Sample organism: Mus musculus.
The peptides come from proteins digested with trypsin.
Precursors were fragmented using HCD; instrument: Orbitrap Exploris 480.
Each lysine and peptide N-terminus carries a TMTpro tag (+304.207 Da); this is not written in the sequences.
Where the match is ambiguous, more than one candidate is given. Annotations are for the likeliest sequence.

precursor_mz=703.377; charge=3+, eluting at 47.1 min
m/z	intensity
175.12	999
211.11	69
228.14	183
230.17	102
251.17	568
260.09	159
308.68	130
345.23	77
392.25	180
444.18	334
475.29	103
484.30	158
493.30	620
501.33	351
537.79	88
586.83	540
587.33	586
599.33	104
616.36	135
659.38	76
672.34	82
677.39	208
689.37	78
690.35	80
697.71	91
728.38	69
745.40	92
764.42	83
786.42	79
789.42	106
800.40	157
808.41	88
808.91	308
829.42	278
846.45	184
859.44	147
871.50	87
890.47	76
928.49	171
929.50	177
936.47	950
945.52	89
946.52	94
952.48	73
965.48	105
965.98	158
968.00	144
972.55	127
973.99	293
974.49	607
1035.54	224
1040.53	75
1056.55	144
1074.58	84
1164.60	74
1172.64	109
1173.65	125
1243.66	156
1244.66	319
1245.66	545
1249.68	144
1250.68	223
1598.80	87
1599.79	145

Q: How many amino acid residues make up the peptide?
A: It contains 17 residues.

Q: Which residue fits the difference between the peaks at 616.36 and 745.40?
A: The peaks are 129.04 apart, matching glutamate (E) with residue mass 129.04.

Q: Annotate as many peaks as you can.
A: 175.12: y1; 228.14: VQ internal; 251.17: y4²⁺; 260.09: SGD internal; 308.68: y5²⁺; 392.25: b1; 444.18: PSSGD internal; 475.29: b2-H2O; 484.30: y4-NH3; 493.30: b2; 501.33: y4; 586.83: y10²⁺; 587.33: y10²⁺ 13C; 599.33: y5-NH3; 616.36: y5; 659.38: b4-H2O; 677.39: b4; 697.71: precursor-NH3³⁺; 728.38: y6-NH3; 745.40: y6; 764.42: b5; 808.41: y15²⁺; 829.42: y7-NH3; 846.45: y7; 928.49: y8-NH3; 929.50: y8-NH3 13C; 936.47: b7; 945.52: y8; 946.52: y8 13C; 1035.54: b8; 1056.55: y9-NH3; 1172.64: y10; 1173.65: y10 13C; 1244.66: b10-H2O; 1598.80: y15-NH3; 1599.79: y15-NH3 13C

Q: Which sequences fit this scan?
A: {"STPSSGDVQVTEDAVRR": "99%"}

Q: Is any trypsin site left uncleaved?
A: 1, located after R16.